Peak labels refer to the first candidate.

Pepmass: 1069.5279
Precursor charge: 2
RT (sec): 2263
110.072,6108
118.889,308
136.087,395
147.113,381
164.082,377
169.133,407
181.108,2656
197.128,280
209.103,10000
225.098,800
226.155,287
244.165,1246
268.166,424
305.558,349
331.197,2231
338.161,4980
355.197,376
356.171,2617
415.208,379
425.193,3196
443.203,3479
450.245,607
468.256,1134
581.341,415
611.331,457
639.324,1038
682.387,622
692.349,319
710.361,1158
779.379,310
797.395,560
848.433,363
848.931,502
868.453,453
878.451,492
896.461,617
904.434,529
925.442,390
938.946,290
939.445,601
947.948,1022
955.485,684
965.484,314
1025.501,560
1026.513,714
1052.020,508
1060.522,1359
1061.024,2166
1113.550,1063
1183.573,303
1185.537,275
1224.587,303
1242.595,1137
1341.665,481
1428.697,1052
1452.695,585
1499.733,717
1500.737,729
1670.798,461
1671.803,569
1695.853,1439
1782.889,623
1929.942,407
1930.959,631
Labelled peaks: 147.113: y1, 244.165: y2, 331.197: y3, 468.256: y4, 581.341: y5, 682.387: y6, 868.453: y8, 955.485: y9, 1026.513: y10, 1113.550: y11, 1242.595: y12, 1341.665: y13, 1428.697: y14, 1499.733: y15, 1695.853: y17, 848.433: y17++, 1782.889: y18, 1929.942: y19, 965.484: y19++, 209.103: b2, 356.171: b3, 443.203: b4, 639.324: b6, 710.361: b7, 797.395: b8, 896.461: b9, 1025.501: b10, 1183.573: b12, 1670.798: b17, 904.434: b18++, 947.948: b19++, 226.155: y2-H2O, 450.245: y4-H2O, 1224.587: y12-H2O, 338.161: b3-H2O, 425.193: b4-H2O, 692.349: b7-H2O, 779.379: b8-H2O, 878.451: b9-H2O, 938.946: b19-H2O++, 181.108: a2, 415.208: a4, 611.331: a6, 1060.522: parent-H2O++, 1061.024: parent-NH3++, 169.133: int(PV-CO), 197.128: int(PV), 225.098: int(HS), 268.166: int(PVA), 355.197: int(SPVA), 110.072: Imm-H, 848.931: y17++ M+1, 939.445: b19-H2O++ M+1, 1500.737: y15 M+1, 1671.803: b17 M+1, 1930.959: y19 M+1
Peptide candidates:
- HAFSPVASVESASGETLHSPK, 0.99
Bond coverage: 17 of 20; Protein: Alpha-2-HS-glycoprotein (Ahsg, P29699); Species: Mus musculus

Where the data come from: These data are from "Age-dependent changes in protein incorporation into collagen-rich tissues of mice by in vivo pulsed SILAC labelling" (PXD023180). The sample comes from Mus musculus. Male mice were fed a heavy-lysine SILAC diet for 3-week pulses at different ages (weaning to 7 weeks, with or without a 3-week light chase; 12–15 weeks; 42–45 weeks). The study measured new protein incorporation into cartilage, bone, skin and plasma to follow proteome turnover during skeletal growth and ageing. Sample conditions: treatment: pulsed SILAC heavy lysine diet. Digestion: trypsin. Spectra were acquired by HCD fragmentation.